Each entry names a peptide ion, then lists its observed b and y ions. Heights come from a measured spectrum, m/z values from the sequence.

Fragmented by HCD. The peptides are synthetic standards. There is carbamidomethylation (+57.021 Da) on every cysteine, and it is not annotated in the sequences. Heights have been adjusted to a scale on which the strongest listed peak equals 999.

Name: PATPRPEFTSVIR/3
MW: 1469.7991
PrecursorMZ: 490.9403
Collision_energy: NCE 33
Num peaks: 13
169.097 216 b2
175.119 139 y1
270.145 83 b3
288.203 29 y2
387.271 31 y3
426.235 23 y7²⁺
474.303 52 y4
499.259 20 b9²⁺
601.338 473 y10²⁺
651.862 637 y11²⁺
687.380 999 y12²⁺
722.420 45 y6
948.515 91 y8

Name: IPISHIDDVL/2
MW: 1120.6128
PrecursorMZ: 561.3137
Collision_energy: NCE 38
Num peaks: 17
132.102 999 y1
211.144 338 b2
231.170 161 y2
274.663 91 b5²⁺
324.228 26 b3
388.719 44 b7²⁺
411.260 57 b4
446.232 170 b8²⁺
548.319 755 b5
661.403 185 b6
711.367 96 y6
776.430 121 b7
798.399 69 y7
891.457 782 b8
911.483 37 y8
990.525 89 b9
1008.536 129 y9

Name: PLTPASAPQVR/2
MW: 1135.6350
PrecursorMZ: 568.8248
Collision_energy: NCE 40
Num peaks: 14
175.119 301 y1
211.144 807 b2
274.187 15 y2
312.192 243 b3
329.188 17 y6²⁺
413.233 148 y8²⁺
463.756 40 y9²⁺
499.299 238 y4
570.336 110 y5
657.368 301 y6
728.405 258 y7
825.458 999 y8
926.505 204 y9
1039.589 51 y10

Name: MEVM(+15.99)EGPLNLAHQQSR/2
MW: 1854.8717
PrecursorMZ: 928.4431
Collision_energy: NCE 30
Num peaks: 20
175.119 126 y1
261.090 480 b2
262.151 149 y2
360.159 345 b3
390.210 375 y3
507.194 284 b4
518.268 495 y4
582.318 175 y10²⁺
610.828 421 y11²⁺
655.327 793 y5
726.364 718 y6
748.867 688 y13²⁺
798.402 832 y14²⁺
839.448 454 y7
862.923 113 y15²⁺
903.395 108 b8
953.491 433 y8
1163.628 784 y10
1220.649 999 y11
1349.692 515 y12

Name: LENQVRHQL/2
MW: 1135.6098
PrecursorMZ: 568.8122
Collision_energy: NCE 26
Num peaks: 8
243.134 584 b2
447.749 696 y7²⁺
503.265 999 b8²⁺
512.270 840 y8²⁺
553.320 256 y4
740.405 290 b6
877.464 545 b7
894.490 444 y7

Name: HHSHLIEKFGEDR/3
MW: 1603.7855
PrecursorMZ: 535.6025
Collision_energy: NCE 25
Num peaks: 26
138.066 31 b2²⁺
175.119 243 y1
275.125 348 b2
290.146 253 y2
306.654 239 b5²⁺
363.196 224 b6²⁺
376.190 181 y6²⁺
427.717 294 b7²⁺
440.712 62 y7²⁺
476.210 359 y4
491.764 422 b8²⁺
497.254 161 y8²⁺
499.216 79 b4
553.796 152 y9²⁺
565.299 159 b9²⁺
612.300 228 b5
623.278 632 y5
658.331 315 b11²⁺
665.841 999 y11²⁺
715.844 181 b12²⁺
725.384 242 b6
734.371 724 y12²⁺
751.373 169 y6
854.427 185 b7
880.416 359 y7
993.500 64 y8

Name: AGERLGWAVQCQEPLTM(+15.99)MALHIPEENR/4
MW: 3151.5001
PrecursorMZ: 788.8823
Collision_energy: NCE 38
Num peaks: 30
129.066 76 b2
175.119 142 y1
258.108 84 b3
289.162 156 y2
385.701 44 b7²⁺
414.210 64 b4
418.204 77 y3
421.219 79 b8²⁺
470.754 30 b9²⁺
527.294 34 b5
547.247 25 y4
556.613 19 y14³⁺
605.306 24 y10²⁺
644.300 999 y5
678.824 21 y11²⁺
678.828 21 b12²⁺
729.347 58 y12²⁺
757.384 247 y6
770.394 207 b7
785.889 21 y13²⁺
834.416 145 y14²⁺
841.432 520 b8
894.443 300 y7
940.500 311 b9
1007.527 154 y8
1068.558 138 b10
1078.564 109 y9
1209.604 69 y10
1228.589 29 b11
1457.688 43 y12

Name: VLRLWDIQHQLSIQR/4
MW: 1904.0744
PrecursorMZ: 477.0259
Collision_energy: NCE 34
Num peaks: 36
175.119 319 y1
185.134 45 b3²⁺
208.634 12 y3²⁺
213.160 61 b2
303.178 341 y2
334.716 33 b5²⁺
369.261 191 b3
372.722 11 y6²⁺
392.229 61 b6²⁺
416.262 282 y3
430.575 20 b10³⁺
441.251 523 y7²⁺
448.771 10 b7²⁺
468.270 9 b11³⁺
475.253 44 y11³⁺
482.345 123 b4
503.294 802 y4
505.281 58 y8²⁺
561.823 167 y9²⁺
564.981 237 y13³⁺
581.330 75 b9²⁺
602.676 695 y14³⁺
616.378 999 y5
619.336 231 y10²⁺
645.359 147 b10²⁺
668.424 43 b5
701.901 27 b11²⁺
712.376 41 y11²⁺
744.436 813 y6
768.918 22 y12²⁺
783.451 377 b6
881.495 403 y7
896.535 41 b7
1009.554 52 y8
1024.594 124 b8
1161.653 12 b9